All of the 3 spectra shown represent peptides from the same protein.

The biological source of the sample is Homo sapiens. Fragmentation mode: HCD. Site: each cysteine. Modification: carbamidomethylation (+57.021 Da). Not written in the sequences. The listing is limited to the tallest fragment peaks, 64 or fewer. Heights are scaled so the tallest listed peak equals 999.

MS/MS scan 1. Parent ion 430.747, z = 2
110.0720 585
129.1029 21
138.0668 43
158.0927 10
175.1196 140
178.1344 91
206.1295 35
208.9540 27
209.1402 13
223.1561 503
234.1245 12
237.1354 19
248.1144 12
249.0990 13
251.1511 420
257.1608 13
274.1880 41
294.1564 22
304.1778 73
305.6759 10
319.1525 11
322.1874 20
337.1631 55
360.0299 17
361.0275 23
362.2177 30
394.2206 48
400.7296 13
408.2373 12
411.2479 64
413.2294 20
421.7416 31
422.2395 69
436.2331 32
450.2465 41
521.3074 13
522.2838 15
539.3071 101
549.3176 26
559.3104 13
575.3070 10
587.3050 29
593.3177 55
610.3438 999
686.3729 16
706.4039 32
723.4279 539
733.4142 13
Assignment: HLAQHVR (0.99)
Annotation: y1 = 175.12, y2 = 274.19, y3 = 411.25, y4 = 539.31, y5 = 610.34, y5++ = 305.68, y6 = 723.43, y6++ = 362.22, b2 = 251.15, b3 = 322.19, b4 = 450.25, b5 = 587.31, b5++ = 294.16, b6 = 686.37, y1-NH3 = 158.09, y2-NH3 = 257.16, y3-NH3 = 394.22, y4-NH3 = 522.28, y5-NH3 = 593.32, y6-NH3 = 706.40, b3-H2O = 304.18, a2 = 223.16, a5 = 559.31, p-H2O++ = 421.74, int. HV-CO = 209.14, int. HV = 237.14, int. AQH = 337.16, int. AQHV = 436.23, imm(H) = 110.07

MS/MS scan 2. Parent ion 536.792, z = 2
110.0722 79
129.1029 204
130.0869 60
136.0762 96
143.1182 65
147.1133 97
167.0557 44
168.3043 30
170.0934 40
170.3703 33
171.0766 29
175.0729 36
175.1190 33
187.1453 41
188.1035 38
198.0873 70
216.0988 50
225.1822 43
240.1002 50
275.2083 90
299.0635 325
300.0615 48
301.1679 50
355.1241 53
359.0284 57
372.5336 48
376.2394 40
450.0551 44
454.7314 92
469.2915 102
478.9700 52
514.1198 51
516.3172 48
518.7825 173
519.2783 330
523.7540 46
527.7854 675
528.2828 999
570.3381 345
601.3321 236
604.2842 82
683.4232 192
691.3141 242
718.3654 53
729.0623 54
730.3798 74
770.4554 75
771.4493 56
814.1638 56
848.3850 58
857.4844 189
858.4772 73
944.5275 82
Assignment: QSSSLTGHKK (0.99)
Annotation: y1 = 147.11, y2 = 275.21, y4 = 469.29, y5 = 570.34, y6 = 683.42, y7 = 770.46, y8 = 857.48, y9 = 944.53, b2 = 216.10, y1-H2O = 129.10, y1-NH3 = 130.09, b2-H2O = 198.09, b9-H2O++ = 454.73, a2 = 188.10, p-H2O++ = 527.79, p-NH3++ = 528.28, int. SS = 175.07, imm(H) = 110.07

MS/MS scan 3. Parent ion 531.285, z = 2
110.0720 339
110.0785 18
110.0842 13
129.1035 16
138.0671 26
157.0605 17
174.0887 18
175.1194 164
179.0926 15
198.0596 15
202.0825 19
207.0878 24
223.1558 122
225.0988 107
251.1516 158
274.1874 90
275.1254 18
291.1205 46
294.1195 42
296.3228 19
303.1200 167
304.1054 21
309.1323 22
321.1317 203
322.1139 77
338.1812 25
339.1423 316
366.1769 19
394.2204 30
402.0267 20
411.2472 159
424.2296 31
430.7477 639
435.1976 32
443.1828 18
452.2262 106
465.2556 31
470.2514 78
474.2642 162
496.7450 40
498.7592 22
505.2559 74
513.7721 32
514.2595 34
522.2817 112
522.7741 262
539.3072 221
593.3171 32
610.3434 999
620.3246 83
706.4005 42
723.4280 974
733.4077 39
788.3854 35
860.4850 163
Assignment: NSHLAQHVR (0.99)
Annotation: y1 = 175.12, y2 = 274.19, y3 = 411.25, y4 = 539.31, y5 = 610.34, y6 = 723.43, y7 = 860.49, y7++ = 430.75, y8++ = 474.26, b2 = 202.08, b3 = 339.14, b4 = 452.23, b7 = 788.39, y3-NH3 = 394.22, y5-NH3 = 593.32, y6-NH3 = 706.40, y8-H2O++ = 465.26, b3-H2O = 321.13, b3-NH3 = 322.11, b4-NH3 = 435.20, b5-H2O = 505.26, a2 = 174.09, a4 = 424.23, p-H2O++ = 522.28, p-NH3++ = 522.77, int. SH-H2O = 207.09, int. HL-CO = 223.16, int. SH = 225.10, int. HL = 251.15, int. SHL = 338.18, imm(H) = 110.07

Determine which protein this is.
Zinc finger and SCAN domain-containing protein 26 (ZSCAN26, Q16670).

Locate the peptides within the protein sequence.
QSSSLTGHKK (265-274), NSHLAQHVR (434-442), HLAQHVR (436-442).

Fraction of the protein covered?
That is 19 of 478 residues, so 4%.